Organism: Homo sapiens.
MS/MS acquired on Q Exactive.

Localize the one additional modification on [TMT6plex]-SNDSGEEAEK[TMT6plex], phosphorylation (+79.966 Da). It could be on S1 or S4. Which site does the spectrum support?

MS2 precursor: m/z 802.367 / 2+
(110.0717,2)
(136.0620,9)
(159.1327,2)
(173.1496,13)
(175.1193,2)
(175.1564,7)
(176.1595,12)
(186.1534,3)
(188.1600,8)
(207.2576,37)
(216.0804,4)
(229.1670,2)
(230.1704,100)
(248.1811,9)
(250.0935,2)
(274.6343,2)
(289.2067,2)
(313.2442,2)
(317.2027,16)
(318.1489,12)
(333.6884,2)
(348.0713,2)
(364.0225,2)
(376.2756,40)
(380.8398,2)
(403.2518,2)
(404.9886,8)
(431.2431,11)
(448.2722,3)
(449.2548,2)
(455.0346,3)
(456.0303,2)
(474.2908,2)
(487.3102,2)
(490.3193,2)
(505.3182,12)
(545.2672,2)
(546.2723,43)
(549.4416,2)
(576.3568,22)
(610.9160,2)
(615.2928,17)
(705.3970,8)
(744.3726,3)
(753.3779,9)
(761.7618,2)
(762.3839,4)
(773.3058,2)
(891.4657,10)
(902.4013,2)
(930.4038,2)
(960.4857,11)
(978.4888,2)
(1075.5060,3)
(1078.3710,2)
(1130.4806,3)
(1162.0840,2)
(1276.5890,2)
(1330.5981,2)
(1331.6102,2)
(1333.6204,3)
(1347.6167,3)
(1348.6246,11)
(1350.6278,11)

The modification must be on S4, not on S1, to fit b1 at 317.2027, b2 at 431.2431 and b3 at 546.2723. It is on S4, making the peptide [TMT6plex]-SNDS[Phospho]GEEAEK[TMT6plex].

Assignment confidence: 99%
Annotation: 230.1704 whole tag, 289.2067 a1, 317.2027 b1, 376.2756 y1, 403.2518 a2, 431.2431 b2, 487.3102 y2-H2O, 505.3182 y2, 546.2723 b3, 576.3568 y3, 615.2928 b4-H3PO4, 705.3970 y4, 753.3779 prec-H3PO4++, 891.4657 y6, 930.4038 b7-H3PO4, 960.4857 y7-H3PO4, 1075.5060 y8-H3PO4, 1130.4806 b9-H3PO4